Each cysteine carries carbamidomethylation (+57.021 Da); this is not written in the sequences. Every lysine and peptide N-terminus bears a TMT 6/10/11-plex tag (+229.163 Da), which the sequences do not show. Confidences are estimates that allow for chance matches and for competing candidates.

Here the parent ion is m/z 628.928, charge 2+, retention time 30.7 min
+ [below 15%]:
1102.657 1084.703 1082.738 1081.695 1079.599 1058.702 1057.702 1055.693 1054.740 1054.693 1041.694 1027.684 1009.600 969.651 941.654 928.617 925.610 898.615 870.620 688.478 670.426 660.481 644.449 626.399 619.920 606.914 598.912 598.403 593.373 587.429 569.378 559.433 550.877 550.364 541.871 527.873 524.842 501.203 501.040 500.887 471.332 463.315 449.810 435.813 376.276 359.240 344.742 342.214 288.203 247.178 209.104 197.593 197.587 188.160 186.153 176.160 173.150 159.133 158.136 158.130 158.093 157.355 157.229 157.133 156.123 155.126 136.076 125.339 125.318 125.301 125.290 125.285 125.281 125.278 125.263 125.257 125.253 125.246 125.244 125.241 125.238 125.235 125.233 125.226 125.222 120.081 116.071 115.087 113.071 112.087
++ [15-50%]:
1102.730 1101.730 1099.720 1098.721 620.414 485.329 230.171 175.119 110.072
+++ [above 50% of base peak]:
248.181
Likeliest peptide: KTPIAIR [fairly high, 90%]
Modifications: only the fixed ones
Bonds covered: 5 of 6
Observed mass: 1255.841 Da
Labelled peaks: 175.119 y1; 288.203 y2; 359.240 y3; 569.378 y5; 670.426 y6; 587.429 b1; 688.478 b2; 898.615 b4; 449.810 b4(2+); 969.651 b5; 485.329 b5(2+); 1082.738 b6; 541.871 b6(2+); 158.093 y1-NH3; 342.214 y3-NH3; 559.433 a1; 660.481 a2; 870.620 a4; 941.654 a5; 1054.740 a6; 619.920 prec-H2O(2+); 620.414 prec-NH3(2+); 112.087 R-NH3 immonium; 230.171 whole tag

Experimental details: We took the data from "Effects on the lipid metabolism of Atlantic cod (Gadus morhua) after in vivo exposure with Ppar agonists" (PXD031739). The analysed material came from Gadus morhua. Experimental condition: material: liver. Digestion was done with trypsin. Instrument: Q Exactive, HCD.